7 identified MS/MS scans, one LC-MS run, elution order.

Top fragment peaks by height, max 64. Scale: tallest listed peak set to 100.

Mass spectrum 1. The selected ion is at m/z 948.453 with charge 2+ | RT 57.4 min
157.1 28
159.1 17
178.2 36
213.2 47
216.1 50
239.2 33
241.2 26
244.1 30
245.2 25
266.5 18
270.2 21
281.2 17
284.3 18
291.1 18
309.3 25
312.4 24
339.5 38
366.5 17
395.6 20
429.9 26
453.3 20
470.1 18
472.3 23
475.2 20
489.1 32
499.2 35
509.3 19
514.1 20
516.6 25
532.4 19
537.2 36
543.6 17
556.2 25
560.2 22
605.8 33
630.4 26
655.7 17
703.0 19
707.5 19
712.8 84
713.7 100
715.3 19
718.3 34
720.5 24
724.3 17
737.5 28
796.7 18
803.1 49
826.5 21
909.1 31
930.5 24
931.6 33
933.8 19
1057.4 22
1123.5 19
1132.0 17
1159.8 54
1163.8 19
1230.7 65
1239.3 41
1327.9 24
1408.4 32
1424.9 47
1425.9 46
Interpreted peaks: 630.4: y6 | 1159.8: y10 | 1230.7: y11 +A | 1327.9: y12 +P | 1424.9: y13 +P | 712.8: y13++ | 213.2: b2 +LV | 270.2: b3 +G | 472.3: b5 +SD | 737.5: b8 +PPA | 157.1: y1-H2O | 159.1: W immonium | 1425.9: y13 isotope
Candidate sequences: {"LVGSDPPADWNNAAQGQR": "strong"}
Order taken from the database: L1-V2, S4-D5, D9-N12, A13-R18

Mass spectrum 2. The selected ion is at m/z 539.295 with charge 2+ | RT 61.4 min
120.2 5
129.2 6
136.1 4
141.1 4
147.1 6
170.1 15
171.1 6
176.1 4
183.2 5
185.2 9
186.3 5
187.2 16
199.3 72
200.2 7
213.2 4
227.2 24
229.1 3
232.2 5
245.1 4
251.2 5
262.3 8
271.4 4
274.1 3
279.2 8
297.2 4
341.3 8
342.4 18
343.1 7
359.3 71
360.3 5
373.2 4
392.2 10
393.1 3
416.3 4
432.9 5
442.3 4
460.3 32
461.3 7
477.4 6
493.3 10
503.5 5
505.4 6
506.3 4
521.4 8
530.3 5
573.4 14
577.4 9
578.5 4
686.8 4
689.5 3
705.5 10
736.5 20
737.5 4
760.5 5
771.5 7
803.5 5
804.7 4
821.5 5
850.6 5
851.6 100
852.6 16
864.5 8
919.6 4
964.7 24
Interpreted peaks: 147.1: y1 +K | 262.3: y2 +D | 359.3: y3 +P | 460.3: y4 +T | 573.4: y5 +I | 736.5: y6 +Y | 851.6: y7 +D | 964.7: y8 +L | 227.2: b2 +LL | 342.4: b3 +D | 505.4: b4 +Y | 341.3: y3-H2O | 442.3: y4-H2O | 199.3: a2 | 477.4: a4 | 360.3: y3 isotope | 461.3: y4 isotope | 737.5: y6 isotope | 852.6: y7 isotope
Candidate sequences: {"LLDYITPDK": "very strong"}
Order taken from the database: none

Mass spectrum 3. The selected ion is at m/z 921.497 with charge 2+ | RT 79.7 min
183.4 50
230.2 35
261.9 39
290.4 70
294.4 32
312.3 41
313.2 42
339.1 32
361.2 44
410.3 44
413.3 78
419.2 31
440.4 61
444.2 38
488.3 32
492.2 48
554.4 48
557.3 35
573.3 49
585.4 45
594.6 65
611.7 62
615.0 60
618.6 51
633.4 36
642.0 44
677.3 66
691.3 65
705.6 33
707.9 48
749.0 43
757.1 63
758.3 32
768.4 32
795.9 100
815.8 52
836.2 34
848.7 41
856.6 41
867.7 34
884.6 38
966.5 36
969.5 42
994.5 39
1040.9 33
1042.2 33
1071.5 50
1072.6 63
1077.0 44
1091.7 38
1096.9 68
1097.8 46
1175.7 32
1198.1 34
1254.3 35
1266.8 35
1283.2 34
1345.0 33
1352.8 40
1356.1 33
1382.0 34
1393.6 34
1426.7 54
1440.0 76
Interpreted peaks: 618.6: y6 | 573.3: y11++ | 1352.8: y13 +AH | 677.3: y13++ | 1440.0: y14 +S | 290.4: b3 +FAA | 884.6: b9 | 1096.9: b11 +LV | 1097.8: b11 isotope
Candidate sequences: {"FAALSAHDALVQTSAALR": "strong"}
Order taken from the database: F1-A3, A6-H7, D8-A9, L10-V11, T13-R18

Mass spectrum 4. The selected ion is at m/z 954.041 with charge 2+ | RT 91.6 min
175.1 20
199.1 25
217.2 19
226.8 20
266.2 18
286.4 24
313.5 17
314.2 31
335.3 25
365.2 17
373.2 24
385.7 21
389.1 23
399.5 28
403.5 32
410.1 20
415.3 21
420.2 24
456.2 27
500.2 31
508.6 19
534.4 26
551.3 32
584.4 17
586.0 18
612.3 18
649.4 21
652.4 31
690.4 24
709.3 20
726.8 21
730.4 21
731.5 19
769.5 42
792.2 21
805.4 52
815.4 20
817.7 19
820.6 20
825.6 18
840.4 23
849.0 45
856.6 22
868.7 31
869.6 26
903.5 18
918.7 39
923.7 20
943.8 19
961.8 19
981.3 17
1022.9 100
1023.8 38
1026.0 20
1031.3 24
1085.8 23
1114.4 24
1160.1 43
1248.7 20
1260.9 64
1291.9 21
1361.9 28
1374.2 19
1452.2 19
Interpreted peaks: 175.1: y1 +R | 1022.9: y10 | 1160.1: y11 +H | 1260.9: y12 +T | 1374.2: y13 +I | 817.7: y15++ +PY | 534.4: b5 | 730.4: b7-H2O | 1023.8: y10 isotope
Candidate sequences: {"SGEPYITHPVAVAIILAR": "strong"}
Order taken from the database: S1-E3, P4-Y5, P9-A17

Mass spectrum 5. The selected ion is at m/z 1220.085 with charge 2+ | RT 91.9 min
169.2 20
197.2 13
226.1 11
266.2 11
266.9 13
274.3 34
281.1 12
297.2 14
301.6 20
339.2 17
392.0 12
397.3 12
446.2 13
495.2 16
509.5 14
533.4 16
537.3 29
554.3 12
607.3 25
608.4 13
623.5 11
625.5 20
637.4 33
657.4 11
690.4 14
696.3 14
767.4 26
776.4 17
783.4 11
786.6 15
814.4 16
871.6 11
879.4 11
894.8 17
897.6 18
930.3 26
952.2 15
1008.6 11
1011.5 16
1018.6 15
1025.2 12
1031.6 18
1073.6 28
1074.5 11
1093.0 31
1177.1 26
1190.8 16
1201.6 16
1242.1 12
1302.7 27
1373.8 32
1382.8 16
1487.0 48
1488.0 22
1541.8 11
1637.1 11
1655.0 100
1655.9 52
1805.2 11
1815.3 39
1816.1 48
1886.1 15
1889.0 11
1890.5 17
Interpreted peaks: 274.3: y2 +VR | 637.4: y5 +TFD | 1073.6: y9 | 1201.6: y10 +Q | 1302.7: y11 +T | 1373.8: y12 +A | 1487.0: y13 +L | 1655.0: y15 +PA | 1886.1: y17 +AC[+57.0215] | 554.3: b6 | 625.5: b7 +A | 537.3: b6-NH3 | 767.4: b8-H2O | 1074.5: y9 isotope | 1488.0: y13 isotope | 1655.9: y15 isotope
Candidate sequences: {"LGPASQAC[+57.0215]PALATQFSSDTFDVR": "very strong"}
Order taken from the database: L1-Q6, P9-A10, F15-D18, T19-D21, V22-R23

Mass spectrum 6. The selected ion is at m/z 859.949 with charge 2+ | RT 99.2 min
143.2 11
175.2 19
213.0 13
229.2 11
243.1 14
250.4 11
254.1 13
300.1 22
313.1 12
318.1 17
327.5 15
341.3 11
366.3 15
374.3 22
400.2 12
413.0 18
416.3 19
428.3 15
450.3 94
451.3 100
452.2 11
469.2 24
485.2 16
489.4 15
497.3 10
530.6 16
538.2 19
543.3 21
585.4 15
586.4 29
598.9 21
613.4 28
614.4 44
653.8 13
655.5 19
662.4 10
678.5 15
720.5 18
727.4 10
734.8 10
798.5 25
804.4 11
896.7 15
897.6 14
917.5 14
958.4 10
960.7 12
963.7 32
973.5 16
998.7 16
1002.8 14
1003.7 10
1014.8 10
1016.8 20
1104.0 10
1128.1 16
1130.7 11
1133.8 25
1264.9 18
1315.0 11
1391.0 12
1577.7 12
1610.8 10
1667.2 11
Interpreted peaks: 175.2: y1 +R | 416.3: y3 +LQ | 678.5: y5 +M[+15.9949]D | 963.7: y8 +TAL | 1133.8: y10 +AV | 1264.9: y11 +M | 341.3: b3 +VLQ | 586.4: b5 +NM
Candidate sequences: {"VLQNMAVTALM[+15.9949]DLQR": "strong"}
Order taken from the database: V1-Q3, A6-V7, T8-L10, M11-D12, L13-Q14

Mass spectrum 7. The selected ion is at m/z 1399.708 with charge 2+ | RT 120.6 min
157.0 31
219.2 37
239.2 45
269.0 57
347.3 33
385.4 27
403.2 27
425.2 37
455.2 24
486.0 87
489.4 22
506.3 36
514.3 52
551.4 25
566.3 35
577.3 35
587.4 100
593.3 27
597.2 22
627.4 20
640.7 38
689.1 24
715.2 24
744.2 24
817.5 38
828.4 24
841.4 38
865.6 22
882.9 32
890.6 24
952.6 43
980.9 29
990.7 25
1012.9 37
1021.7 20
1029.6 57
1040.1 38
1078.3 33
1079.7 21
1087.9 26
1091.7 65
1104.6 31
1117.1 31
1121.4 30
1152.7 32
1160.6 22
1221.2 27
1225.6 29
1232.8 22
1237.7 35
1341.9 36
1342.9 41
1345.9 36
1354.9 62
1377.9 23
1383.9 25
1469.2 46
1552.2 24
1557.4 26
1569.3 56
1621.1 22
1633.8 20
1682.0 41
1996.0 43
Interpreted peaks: 817.5: y8 | 1029.6: y10 +VI | 1354.9: y13 +PDL | 1469.2: y14 +N | 841.4: y16++ +IV | 1996.0: y19 +DAE | 506.3: b5 | 587.4: b6-H2O | 890.6: a9
Candidate sequences: {"ASAFEVPTDAEIVNPDLVIANLAEDGK": "strong"}
Order taken from the database: A1-E5, V6-T8, D9-E11, I12-V13, P15-L17, V18-I19, A20-K27

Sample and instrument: The sample originates from Deinococcus radiodurans R1 = ATCC 13939 = DSM 20539. Recorded for this sample: strain: R1 (ATCC 13939); material: whole-cell lysate; genotype: wild type; treatment: 8-oxoG-modified RNA bait; medium: TGY; time: harvested at OD600 0.8; extract: RNA affinity pull-down eluate. Digestion protease: trypsin. Fragmentation type: HCD. Fragment masses are of low resolution, good to about 0.5 m/z.